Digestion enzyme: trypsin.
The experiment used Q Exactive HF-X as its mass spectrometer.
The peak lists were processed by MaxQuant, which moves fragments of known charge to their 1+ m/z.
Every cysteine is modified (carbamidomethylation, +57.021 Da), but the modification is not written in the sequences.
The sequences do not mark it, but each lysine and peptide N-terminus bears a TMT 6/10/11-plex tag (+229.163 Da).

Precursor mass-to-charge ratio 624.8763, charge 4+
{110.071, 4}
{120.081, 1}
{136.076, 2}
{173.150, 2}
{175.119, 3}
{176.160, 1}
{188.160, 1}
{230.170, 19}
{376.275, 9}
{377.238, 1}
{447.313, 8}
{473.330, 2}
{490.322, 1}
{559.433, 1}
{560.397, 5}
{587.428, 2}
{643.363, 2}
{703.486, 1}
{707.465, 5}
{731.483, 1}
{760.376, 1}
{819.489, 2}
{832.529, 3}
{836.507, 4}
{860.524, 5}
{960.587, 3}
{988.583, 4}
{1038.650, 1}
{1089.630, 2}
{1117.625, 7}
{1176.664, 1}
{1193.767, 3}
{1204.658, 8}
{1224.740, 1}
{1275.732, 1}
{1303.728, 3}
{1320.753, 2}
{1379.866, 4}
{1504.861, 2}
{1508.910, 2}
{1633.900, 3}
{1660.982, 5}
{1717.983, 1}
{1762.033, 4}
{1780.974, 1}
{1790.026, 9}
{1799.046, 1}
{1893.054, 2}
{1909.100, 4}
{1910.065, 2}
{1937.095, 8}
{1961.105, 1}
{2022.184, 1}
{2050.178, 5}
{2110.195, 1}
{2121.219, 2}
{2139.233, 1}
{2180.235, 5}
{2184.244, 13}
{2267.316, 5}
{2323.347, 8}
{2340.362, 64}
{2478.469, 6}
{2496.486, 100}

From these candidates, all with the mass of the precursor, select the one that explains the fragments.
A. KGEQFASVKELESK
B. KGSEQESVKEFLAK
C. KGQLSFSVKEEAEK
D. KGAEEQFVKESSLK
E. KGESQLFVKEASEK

B - KGSEQESVKEFLAK. For the b and y ions, the match counts are 4 for A, 21 for B, 4 for C, 4 for D and 7 for E.

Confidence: 0.99
Fragment assignments: 376.275 (y1); 447.313 (y2); 560.397 (y3); 707.465 (y4); 836.507 (y5); 1193.767 (y6); 1379.866 (y8); 1508.910 (y9); 1910.065 (y13); 587.428 (b1); 731.483 (b3); 860.524 (b4); 988.583 (b5); 1117.625 (b6); 1204.658 (b7); 1303.728 (b8); 1660.982 (b9); 1790.026 (b10); 1937.095 (b11); 2050.178 (b12); 2121.219 (b13); 819.489 (y5-NH3); 1893.054 (y13-NH3); 643.363 (b8-H2O++); 559.433 (a1); 703.486 (a3); 832.529 (a4); 960.587 (a5); 1089.630 (a6); 1176.664 (a7); 1275.732 (a8); 1762.033 (a10); 1909.100 (a11); 2022.184 (a12); 2496.486 (prec); 120.081 (imm(F)); 230.170 (whole tag)